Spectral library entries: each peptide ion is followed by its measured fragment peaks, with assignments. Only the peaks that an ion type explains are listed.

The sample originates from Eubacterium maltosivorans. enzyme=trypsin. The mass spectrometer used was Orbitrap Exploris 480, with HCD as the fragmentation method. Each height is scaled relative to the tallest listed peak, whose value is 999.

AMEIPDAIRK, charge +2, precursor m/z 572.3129
mz = 102.055 abundance = 51 annotation = Imm-E, mz = 129.102 abundance = 105 annotation = y1-H2O, mz = 147.112 abundance = 117 annotation = y1, mz = 175.090 abundance = 201 annotation = a2, mz = 203.084 abundance = 295 annotation = b2
mz = 213.087 abundance = 308 annotation = PD internal, mz = 261.090 abundance = 42 annotation = ME internal, mz = 332.127 abundance = 394 annotation = b3, mz = 350.210 abundance = 129 annotation = y6++, mz = 406.754 abundance = 30 annotation = y7++
mz = 487.335 abundance = 112 annotation = y4, mz = 602.361 abundance = 39 annotation = y5, mz = 699.414 abundance = 999 annotation = y6, mz = 812.497 abundance = 116 annotation = y7, mz = 941.543 abundance = 191 annotation = y8
Confidence: firm

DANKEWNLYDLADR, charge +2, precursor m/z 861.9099
mz = 159.076 abundance = 102 annotation = a2, mz = 175.119 abundance = 329 annotation = y1, mz = 187.071 abundance = 176 annotation = b2, mz = 243.145 abundance = 217 annotation = NK internal, mz = 290.145 abundance = 94 annotation = y2
mz = 301.114 abundance = 111 annotation = b3, mz = 361.181 abundance = 141 annotation = y3, mz = 412.182 abundance = 95 annotation = b4-NH3, mz = 429.207 abundance = 128 annotation = b4, mz = 474.267 abundance = 472 annotation = y4
mz = 540.238 abundance = 230 annotation = b5-H2O, mz = 541.226 abundance = 308 annotation = b5-NH3, mz = 558.252 abundance = 503 annotation = b5, mz = 589.295 abundance = 213 annotation = y5, mz = 711.854 abundance = 245 annotation = y11++
mz = 727.306 abundance = 66 annotation = b6-NH3, mz = 744.328 abundance = 156 annotation = b6, mz = 752.353 abundance = 541 annotation = y6, mz = 768.871 abundance = 97 annotation = y12++, mz = 804.389 abundance = 86 annotation = y13++
mz = 804.886 abundance = 133 annotation = y13++ isotope, mz = 852.906 abundance = 89 annotation = precursor-H2O++, mz = 853.396 abundance = 377 annotation = precursor-NH3++, mz = 853.895 abundance = 430 annotation = precursor-NH3++ isotope, mz = 865.442 abundance = 339 annotation = y7
mz = 962.457 abundance = 87 annotation = y8-NH3, mz = 979.485 abundance = 549 annotation = y8, mz = 1165.562 abundance = 999 annotation = y9, mz = 1276.595 abundance = 107 annotation = y10-H2O, mz = 1294.599 abundance = 823 annotation = y10
mz = 1422.694 abundance = 80 annotation = y11, mz = 1423.699 abundance = 93 annotation = y11 isotope
Confidence: firm